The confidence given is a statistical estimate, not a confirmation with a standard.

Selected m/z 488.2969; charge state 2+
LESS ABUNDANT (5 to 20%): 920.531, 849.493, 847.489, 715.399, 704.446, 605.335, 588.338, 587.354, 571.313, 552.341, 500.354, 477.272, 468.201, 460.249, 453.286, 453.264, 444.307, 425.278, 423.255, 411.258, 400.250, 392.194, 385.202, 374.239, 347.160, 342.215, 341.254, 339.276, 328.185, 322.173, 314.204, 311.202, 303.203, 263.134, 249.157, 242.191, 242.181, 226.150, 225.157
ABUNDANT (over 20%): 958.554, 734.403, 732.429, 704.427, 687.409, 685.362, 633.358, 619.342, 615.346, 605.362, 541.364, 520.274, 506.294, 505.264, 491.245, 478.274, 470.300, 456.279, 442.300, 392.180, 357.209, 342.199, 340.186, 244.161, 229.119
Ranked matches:
- KLDIYVPK | 99%
Theoretical neutral mass: 974.5801 Da
Precursor error: -0.8 ppm
Intensity explained: 52%
Bonds covered: 6 of 7
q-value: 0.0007
Precursor neutral mass: 974.579 Da
Residues the ladder does not order: P7-K8
Annotated peaks:
| m/z | ion |
|---|---|
| 342.199 | int LDI |
| 633.358 | b5 |
| 491.245 | int DIYV |
| 605.362 | a5 |
| 732.429 | b6 |
| 392.180 | int DIY |
| 704.427 | a6 |
| 442.300 | a4 |
| 734.403 | y6 |
| 470.300 | b4 |
| 340.186 | b3-17 |
| 505.264 | int LDIY |
| 615.346 | b5-18 |
| 244.161 | y2 |
| 357.209 | b3 |
| 506.294 | y4 |
| 847.489 | y7 |
| 453.264 | b4-17 |
| 715.399 | b6-17 |
| 225.157 | b2-17 |
| 242.181 | b2 |

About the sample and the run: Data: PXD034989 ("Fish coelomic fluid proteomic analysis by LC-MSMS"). Digestion: trypsin. Acquisition instrument: timsTOF Pro.